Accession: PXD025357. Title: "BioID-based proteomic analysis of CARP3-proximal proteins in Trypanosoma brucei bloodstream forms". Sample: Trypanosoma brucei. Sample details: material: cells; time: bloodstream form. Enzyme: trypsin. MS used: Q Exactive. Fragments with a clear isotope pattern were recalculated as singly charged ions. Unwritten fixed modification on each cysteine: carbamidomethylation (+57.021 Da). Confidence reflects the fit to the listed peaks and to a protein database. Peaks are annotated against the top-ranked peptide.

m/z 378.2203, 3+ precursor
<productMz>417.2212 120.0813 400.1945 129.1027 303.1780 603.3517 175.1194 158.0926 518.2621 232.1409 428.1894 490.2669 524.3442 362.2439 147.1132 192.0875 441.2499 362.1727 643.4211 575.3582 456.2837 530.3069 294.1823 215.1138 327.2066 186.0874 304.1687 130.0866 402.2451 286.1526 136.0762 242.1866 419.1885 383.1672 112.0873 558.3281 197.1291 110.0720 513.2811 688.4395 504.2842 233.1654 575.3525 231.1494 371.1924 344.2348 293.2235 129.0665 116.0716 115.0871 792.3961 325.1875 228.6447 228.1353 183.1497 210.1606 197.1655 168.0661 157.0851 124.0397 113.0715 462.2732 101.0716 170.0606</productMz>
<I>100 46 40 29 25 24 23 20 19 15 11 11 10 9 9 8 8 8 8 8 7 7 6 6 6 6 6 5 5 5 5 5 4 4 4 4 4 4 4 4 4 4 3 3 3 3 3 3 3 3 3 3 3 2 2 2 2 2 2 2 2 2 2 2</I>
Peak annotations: y1 at 175.1194, y2 at 232.1409, y3 at 303.1780, y4 at 417.2212, y5 at 530.3069, y7 at 792.3961, b2 at 242.1866, b4 at 456.2837, b4++ at 228.6447, b5 at 603.3517, y1-NH3 at 158.0926, y2-NH3 at 215.1138, y3-NH3 at 286.1526, y4-NH3 at 400.1945, y5-NH3 at 513.2811, a5 at 575.3582, int(AG-CO) at 101.0716, int(AG) at 129.0665, int(NA) at 186.0874, int(IN) at 228.1353, int(VDF) at 362.1727, int(KVDF) at 490.2669, immonium R-NH3 at 112.0873, immonium F at 120.0813
Call: LKVDFINAGR
Estimated probability: 98%
Modifications: none
Precursor mass error: -0.9 ppm
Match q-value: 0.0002
Protein: LolA-like domain-containing protein (Tb09.v1.0650, Q38DP0)
Residues: 545-554
Species: Trypanosoma brucei
Residues whose order the peaks leave open: L1-K2